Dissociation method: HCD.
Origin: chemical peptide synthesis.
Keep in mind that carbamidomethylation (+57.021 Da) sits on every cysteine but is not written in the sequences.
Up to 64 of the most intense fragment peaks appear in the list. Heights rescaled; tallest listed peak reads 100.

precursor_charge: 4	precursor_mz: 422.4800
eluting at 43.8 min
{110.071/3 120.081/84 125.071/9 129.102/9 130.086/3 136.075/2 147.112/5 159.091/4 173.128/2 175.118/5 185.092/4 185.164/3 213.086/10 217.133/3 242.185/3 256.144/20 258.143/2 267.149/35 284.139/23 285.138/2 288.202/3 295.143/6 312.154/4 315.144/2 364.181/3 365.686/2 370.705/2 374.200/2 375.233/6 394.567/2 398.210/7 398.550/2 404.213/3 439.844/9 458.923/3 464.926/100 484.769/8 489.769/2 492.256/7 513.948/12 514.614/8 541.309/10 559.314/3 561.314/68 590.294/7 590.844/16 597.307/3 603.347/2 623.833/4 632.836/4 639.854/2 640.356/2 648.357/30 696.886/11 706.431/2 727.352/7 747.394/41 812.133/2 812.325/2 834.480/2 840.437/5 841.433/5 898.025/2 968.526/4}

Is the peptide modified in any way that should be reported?
None to report.

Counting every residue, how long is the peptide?
Residue count: 13.

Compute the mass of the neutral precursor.
It is 1685.891 Da, since (m/z − 1.00728) × 4 gives that value.

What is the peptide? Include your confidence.
FFPDVIKIHWQEK [0.99]

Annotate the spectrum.
147.112 is y1 | 404.213 is y3 | 590.294 is y4 | 727.352 is y5 | 364.181 is y5^2 | 840.437 is y6 | 968.526 is y7 | 484.769 is y7^2 | 541.309 is y8^2 | 590.844 is y9^2 | 648.357 is y10^2 | 696.886 is y11^2 | 464.926 is y11^3 | 513.948 is y12^3 | 295.143 is b2 | 129.102 is y1-18 | 130.086 is y1-17 | 258.143 is y2-18 | 267.149 is a2 | 185.092 is internal-PD-28 | 213.086 is internal-PD | 242.185 is internal-IK | 312.154 is internal-PDV | 315.144 is internal-WQ | 110.071 is H immonium | 120.081 is F immonium | 159.091 is W immonium | 841.433 is y6 13C

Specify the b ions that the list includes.
b2.

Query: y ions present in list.
y1, y3, y4, y5, y6, y7, y8, y9, y10, y11 and y12.